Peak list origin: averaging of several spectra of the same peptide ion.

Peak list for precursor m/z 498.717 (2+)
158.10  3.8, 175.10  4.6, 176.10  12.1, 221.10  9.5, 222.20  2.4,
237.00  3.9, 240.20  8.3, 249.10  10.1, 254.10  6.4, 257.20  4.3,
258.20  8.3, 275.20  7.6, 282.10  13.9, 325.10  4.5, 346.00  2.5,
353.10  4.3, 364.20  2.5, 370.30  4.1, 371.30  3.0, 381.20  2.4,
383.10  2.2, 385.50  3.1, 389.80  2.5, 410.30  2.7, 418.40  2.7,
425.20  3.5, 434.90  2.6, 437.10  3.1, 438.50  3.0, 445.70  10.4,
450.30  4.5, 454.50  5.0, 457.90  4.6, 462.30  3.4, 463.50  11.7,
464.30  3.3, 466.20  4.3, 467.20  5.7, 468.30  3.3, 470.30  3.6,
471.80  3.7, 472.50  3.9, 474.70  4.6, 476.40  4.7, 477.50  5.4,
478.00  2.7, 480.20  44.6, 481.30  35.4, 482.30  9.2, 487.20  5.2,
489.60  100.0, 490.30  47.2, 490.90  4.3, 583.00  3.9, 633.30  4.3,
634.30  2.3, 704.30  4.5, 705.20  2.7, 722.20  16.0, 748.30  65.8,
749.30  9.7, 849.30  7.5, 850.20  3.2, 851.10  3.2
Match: FTDENDQK, 0.99
Modified residues: none
Elemental formula: C41H61N11O18
Calculated monoisotopic mass: 995.4196 Da
Intensity explained: 43%
Bond coverage: 4 of 7
Protein's organism: Schizosaccharomyces pombe
Order not shown by the fragments: E4-D6, Q7-K8
Fragment assignments: [(275.20, "y2"), (633.30, "y5"), (748.30, "y6"), (849.30, "y7"), (249.10, "b2"), (364.20, "b3"), (722.20, "b6"), (257.20, "y2-H2O"), (258.20, "y2-NH3"), (487.20, "y4-NH3"), (704.30, "b6-H2O"), (221.10, "a2"), (489.60, "prec-H2O++"), (634.30, "y5 13C"), (749.30, "y6 13C")]

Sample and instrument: Organism of origin: Schizosaccharomyces pombe. Frag. method: CID. Fragment masses are of low resolution, good to about 0.5 m/z.